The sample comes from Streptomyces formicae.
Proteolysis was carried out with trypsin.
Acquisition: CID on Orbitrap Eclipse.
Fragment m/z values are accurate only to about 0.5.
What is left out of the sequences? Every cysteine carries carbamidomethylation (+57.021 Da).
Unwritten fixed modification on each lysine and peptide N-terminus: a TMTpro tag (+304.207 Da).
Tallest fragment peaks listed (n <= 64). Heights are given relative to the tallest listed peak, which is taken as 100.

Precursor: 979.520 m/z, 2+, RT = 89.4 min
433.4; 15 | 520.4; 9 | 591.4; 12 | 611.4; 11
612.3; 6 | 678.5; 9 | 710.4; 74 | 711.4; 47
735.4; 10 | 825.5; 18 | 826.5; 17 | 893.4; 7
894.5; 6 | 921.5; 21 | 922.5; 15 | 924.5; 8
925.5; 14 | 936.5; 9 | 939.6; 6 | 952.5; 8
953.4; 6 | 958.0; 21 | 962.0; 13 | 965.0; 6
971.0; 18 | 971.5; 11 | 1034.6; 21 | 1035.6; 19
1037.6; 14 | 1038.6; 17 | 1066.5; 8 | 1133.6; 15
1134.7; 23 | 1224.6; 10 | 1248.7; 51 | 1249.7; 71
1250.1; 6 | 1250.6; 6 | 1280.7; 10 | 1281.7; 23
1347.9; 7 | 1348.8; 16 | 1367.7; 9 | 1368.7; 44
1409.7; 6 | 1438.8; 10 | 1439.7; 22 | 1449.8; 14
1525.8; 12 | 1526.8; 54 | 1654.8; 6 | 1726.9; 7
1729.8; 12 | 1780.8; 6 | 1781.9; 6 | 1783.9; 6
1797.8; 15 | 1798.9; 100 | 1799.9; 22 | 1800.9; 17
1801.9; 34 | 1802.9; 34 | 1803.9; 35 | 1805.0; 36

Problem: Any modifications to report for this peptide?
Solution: No, nothing to report.

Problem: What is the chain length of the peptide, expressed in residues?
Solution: Peptide length = 15 residues.

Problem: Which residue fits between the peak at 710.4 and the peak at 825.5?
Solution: With a residue mass of 115.0, aspartate (D) matches the gap of 115.1.

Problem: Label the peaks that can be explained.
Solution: 611.4 -> y5, 710.4 -> y6, 825.5 -> y7, 924.5 -> y8, 1037.6 -> y9, 1280.7 -> y11, 1367.7 -> y12, 1438.8 -> y13, 1525.8 -> y14, 433.4 -> b1, 520.4 -> b2, 591.4 -> b3, 678.5 -> b4, 735.4 -> b5, 921.5 -> b6, 1034.6 -> b7, 1133.6 -> b8, 1248.7 -> b9, 1347.9 -> b10, 1783.9 -> b14, 893.4 -> a6, 922.5 -> b6 M+1

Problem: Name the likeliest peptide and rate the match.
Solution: QSASGWLVDVTFTSR
P(correct): 99%
Competing matches: none found

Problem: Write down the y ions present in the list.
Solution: y5, y6, y7, y8, y9, y11, y12, y13 and y14.

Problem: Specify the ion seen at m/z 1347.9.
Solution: m/z 1347.9 = b10; the first 10 residues (QSASGWLVDV), charge 1+.